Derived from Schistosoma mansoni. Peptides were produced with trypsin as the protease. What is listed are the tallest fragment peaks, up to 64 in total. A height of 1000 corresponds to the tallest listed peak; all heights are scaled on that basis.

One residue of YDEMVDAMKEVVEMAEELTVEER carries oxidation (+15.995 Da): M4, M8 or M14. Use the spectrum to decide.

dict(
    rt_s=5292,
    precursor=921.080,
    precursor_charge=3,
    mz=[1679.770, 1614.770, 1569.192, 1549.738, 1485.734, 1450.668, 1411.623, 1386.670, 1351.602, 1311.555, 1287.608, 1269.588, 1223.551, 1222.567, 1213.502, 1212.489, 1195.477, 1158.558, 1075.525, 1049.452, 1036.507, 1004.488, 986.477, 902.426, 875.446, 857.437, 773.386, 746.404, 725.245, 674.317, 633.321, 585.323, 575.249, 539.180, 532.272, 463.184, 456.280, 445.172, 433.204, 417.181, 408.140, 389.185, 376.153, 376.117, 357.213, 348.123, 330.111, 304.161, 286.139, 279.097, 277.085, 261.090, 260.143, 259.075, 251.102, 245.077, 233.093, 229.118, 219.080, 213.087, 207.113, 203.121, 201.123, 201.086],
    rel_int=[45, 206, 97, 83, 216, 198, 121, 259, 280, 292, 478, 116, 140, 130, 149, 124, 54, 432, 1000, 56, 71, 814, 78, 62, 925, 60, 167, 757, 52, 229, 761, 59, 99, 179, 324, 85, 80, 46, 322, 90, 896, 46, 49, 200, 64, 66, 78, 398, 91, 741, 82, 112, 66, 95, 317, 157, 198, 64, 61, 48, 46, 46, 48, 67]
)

The ions b11 at 1311.555, y11 at 1351.602 and y12 at 1450.668 fit M14 and not M8. Ion(s) b11 at 1311.555, y11 at 1351.602 and y12 at 1450.668: match for M14, no match for M4. With the modification at M14, the peptide reads YDEMVDAMKEVVEM[Oxidation]AEELTVEER.

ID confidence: high, 99%
Fragment annotation: int. AE = 201.09, int. TV = 201.12, int. M[Oxidation]A = 219.08, int. EV = 229.12, int. DE = 245.08, a2 = 251.10, int. EM[Oxidation]-H2O = 259.08, int. MK = 260.14, b2-H2O = 261.09, int. EM[Oxidation] = 277.09, b2 = 279.10, int. VDA = 286.14, y2 = 304.16, int. EM[Oxidation]A-H2O = 330.11, int. EM[Oxidation]A = 348.12, int. KEV = 357.21, int. DEM = 376.12, int. VEM[Oxidation] = 376.15, int. MKE = 389.19, b3 = 408.14, int. MVDA = 417.18, y3 = 433.20, int. KEVV = 456.28, y4 = 532.27, b4 = 539.18, y5 = 633.32, y6 = 746.40, y7-H2O = 857.44, y7 = 875.45, y8-H2O = 986.48, y8 = 1004.49, y9 = 1075.53, y10-CH4SO = 1158.56, b10 = 1212.49, b10 isotope = 1213.50, y10 = 1222.57, y11-CH4SO = 1287.61, b11 = 1311.56, y11 = 1351.60, y12-CH4SO = 1386.67, y12 = 1450.67, y13-CH4SO = 1485.73, y13 = 1549.74